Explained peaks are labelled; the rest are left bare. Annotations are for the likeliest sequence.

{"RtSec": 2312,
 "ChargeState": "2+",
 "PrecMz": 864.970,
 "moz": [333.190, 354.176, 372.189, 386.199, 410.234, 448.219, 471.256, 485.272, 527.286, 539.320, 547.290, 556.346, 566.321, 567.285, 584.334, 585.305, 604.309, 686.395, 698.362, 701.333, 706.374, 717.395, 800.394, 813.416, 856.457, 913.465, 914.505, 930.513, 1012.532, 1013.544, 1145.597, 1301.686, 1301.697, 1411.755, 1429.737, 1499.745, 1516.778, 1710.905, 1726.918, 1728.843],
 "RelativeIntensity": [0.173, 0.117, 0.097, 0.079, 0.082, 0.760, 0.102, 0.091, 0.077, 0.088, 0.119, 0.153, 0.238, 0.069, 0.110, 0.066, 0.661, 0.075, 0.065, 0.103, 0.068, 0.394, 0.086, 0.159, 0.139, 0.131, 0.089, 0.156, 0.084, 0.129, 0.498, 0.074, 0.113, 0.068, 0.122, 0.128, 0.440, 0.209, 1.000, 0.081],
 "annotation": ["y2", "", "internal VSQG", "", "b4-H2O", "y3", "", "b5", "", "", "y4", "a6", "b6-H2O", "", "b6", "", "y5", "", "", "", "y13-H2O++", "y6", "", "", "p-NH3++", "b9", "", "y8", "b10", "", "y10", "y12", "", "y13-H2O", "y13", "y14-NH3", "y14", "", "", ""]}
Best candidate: LVSQGVSQNVLGVDWK (confidence 99%)
Molecular formula: C77H125N21O24 | Calculated mass: 1727.9206 Da | Bond coverage: 12 of 15 | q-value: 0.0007 | From protein: Outer membrane protein (CCNA_03609, A0A0H3CCM9) | Species: Caulobacter vibrioides | Cleavage: one end was not made by the enzyme | Order not shown by the fragments: L1-V2, S7-Q8, W15-K16

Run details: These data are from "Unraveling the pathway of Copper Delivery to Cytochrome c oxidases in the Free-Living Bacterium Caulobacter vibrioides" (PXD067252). Sample: Caulobacter vibrioides NA1000. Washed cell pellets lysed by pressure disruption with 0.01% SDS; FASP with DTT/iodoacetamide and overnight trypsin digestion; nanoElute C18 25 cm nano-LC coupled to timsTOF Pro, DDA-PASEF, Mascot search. Experimental condition: strain: NA1000; material: whole cells. enzyme=trypsin. Mass spectrometer: timsTOF Pro.